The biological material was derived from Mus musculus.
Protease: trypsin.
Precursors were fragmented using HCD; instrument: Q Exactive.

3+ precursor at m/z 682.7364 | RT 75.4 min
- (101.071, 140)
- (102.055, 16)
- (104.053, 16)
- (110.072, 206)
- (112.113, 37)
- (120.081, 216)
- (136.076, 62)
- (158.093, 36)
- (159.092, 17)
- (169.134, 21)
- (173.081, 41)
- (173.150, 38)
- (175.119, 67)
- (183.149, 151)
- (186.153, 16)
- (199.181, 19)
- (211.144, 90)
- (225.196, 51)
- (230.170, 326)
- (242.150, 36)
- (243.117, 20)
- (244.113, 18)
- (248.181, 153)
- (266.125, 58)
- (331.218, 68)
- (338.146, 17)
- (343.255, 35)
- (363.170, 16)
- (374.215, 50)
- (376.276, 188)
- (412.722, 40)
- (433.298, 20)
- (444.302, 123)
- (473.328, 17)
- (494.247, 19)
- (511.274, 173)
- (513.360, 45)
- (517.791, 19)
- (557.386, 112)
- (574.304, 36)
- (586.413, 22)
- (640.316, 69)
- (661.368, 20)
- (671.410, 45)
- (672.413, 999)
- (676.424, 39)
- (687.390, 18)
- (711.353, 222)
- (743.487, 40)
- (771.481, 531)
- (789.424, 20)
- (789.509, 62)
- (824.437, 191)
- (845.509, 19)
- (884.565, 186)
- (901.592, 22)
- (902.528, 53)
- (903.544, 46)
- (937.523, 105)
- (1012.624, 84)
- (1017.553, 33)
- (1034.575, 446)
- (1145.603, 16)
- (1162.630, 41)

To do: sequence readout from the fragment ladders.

The neutral mass calculated from the precursor m/z 682.7364 and charge 3+ is 2045.187 Da.

We read the y series from the C-terminus, starting from water plus a proton (19.018):
y1 175.119: +156.101 = R
y3 374.215: +199.096 = possibly A + Q (order not shown)
y4 511.274: +137.059 = H
y5 640.316: +129.042 = E
y6 711.353: +71.037 = A
y7 824.437: +113.084 = L/I
y8 937.523: +113.086 = L/I
y9 1034.575: +97.052 = P
y10 1162.630: +128.055 = Q
From: last y ion; to: whole peptide (MH+); difference: 883.56 = a gap that this step does not resolve

Here is the b series, read from the N-terminus and starting from a proton (1.007):
b1 331.218: +330.211 = T with the terminal +229.16
b2 444.302: +113.084 = L/I
b3 557.386: +113.084 = L/I
b4 672.413: +115.027 = D
b5 771.481: +99.068 = V
b6 884.565: +113.084 = L/I
b7 1012.624: +128.059 = Q

Combined: [TMT6plex]-TLLDVLQPLLAEH<gap 199.096>R. These steps give only the mass of each gap. Leu and Ile weigh the same, so both are written L.

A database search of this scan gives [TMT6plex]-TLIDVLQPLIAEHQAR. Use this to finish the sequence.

199.096: QA, 199.096 by calculation
Calculated mass 2045.184 Da; observed 2045.187 Da.

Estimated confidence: 99%
Fragment annotation: Q immonium 101.071 | E immonium 102.055 | H immonium 110.072 | y1-17 158.093 | y1 175.119 | int(PL-28) 183.149 | int(PL) 211.144 | whole tag 230.170 | int(LQ) 242.150 | int(HQ) 266.125 | b1 331.218 | int(AEH) 338.146 | y3 374.215 | y7^2 412.722 | b2 444.302 | y4-17 494.247 | y4 511.274 | y9^2 517.791 | b3 557.386 | y5 640.316 | int(PLIAEH) 661.368 | b4 672.413 | y6 711.353 | a5 743.487 | b5 771.481 | y7 824.437 | b6 884.565 | y8 937.523 | b7 1012.624 | y9-17 1017.553 | y9 1034.575 | y10-17 1145.603 | y10 1162.630